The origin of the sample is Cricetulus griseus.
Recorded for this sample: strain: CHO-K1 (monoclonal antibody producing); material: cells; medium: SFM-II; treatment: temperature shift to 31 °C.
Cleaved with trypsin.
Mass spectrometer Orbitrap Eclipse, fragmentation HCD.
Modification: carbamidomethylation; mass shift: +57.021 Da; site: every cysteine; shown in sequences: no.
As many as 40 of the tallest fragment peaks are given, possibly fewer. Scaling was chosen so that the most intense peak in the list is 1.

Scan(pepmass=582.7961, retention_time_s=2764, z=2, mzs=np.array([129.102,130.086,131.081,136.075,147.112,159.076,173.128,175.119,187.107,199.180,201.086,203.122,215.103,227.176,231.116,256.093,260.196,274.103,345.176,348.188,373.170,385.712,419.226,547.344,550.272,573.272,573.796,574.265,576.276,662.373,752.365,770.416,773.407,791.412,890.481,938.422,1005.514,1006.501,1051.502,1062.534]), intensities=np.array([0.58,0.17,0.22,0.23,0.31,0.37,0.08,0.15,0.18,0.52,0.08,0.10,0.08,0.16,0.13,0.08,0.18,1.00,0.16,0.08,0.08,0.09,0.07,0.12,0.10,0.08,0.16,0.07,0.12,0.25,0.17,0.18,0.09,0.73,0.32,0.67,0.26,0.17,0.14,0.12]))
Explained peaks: 147.112 is y1 +K | 348.188 is y3 +NS | 419.226 is y4 +A | 550.272 is y5 +M | 752.365 is y7 +TT | 938.422 is y9 +GE | 1051.502 is y10 +L | 227.176 is b2 +LL | 129.102 is y1-H2O | 130.086 is y1-NH3 | 199.180 is a2 | 573.796 is prec-H2O 2+
What it could be:
1. LLGETTMANSK, probability 98%
Modifications: none
Chemical formula: C48H85N13O18S
Calculated monoisotopic mass: 1163.5856 Da
Share of listed intensity explained: 35%
Bonds covered: 7 of 10
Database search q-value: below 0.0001
Likely interfering peptide: TGDVEDSTVLK (2+, m/z 582.29): 159.076 is b2 | 260.196 is y2 | 274.103 is b3 | 373.170 is b4 | 547.344 is y5 | 662.373 is y6 | 791.412 is y7 | 890.481 is y8 | 1005.514 is y9 | 1062.534 is y10